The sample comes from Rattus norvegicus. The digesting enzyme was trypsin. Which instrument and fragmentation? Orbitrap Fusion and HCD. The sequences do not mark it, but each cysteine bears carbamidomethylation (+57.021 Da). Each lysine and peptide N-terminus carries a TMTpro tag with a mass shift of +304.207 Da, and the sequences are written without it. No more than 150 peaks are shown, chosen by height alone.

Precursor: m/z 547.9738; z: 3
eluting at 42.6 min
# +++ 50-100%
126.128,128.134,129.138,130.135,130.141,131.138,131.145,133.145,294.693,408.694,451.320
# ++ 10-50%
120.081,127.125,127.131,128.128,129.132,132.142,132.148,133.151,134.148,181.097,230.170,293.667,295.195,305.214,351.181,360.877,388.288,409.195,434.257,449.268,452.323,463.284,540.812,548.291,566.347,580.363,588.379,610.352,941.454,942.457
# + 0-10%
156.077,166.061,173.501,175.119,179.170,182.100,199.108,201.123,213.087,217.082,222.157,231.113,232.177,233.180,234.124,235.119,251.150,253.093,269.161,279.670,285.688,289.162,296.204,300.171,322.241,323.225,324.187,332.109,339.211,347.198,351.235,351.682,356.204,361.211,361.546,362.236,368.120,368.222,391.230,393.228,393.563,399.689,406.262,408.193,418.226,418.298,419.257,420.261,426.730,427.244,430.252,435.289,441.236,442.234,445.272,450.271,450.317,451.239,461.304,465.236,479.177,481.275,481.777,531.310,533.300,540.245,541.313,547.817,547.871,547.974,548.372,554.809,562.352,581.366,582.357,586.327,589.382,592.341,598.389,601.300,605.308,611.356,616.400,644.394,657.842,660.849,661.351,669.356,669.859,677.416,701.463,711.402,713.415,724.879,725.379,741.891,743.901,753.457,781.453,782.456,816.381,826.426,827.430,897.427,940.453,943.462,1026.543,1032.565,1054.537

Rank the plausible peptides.
GTFTDDLHK - 99%

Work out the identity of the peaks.
y1 at 451.320, y2 at 588.379, y2++ at 294.693, y3 at 701.463, y3++ at 351.235, y6 at 1032.565, b1 at 362.236, b2 at 463.284, b3 at 610.352, b4 at 711.402, b5 at 826.426, b6 at 941.454, b7 at 1054.537, b2-H2O at 445.272, b3-H2O at 592.341, a2 at 435.289, a3 at 582.357, a7 at 1026.543, parent+++ at 547.974, int(TDD) at 332.109, int(FTDD) at 479.177, Imm-F at 120.081, tag ion at 305.214, reporter ion at 126.128, reporter ion at 127.125, reporter ion at 127.131, reporter ion at 128.128, reporter ion at 128.134, reporter ion at 129.132, reporter ion at 129.138, reporter ion at 130.135, reporter ion at 130.141, reporter ion at 131.138, reporter ion at 131.145, reporter ion at 132.142, reporter ion at 132.148, reporter ion at 133.145, reporter ion at 133.151, reporter ion at 134.148, y2++ 13C at 295.195, y1 13C at 452.323, y2 13C at 589.382, b3 13C at 611.356, b5 13C at 827.430, b6 13C at 942.457, b6 13C2 at 943.462

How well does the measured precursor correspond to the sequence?
The calculated m/z equals 547.9746; accordingly, the error equals -1.4 ppm.

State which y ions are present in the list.
y1, y2, y3 and y6.

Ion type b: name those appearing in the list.
b1, b2, b3, b4, b5, b6 and b7.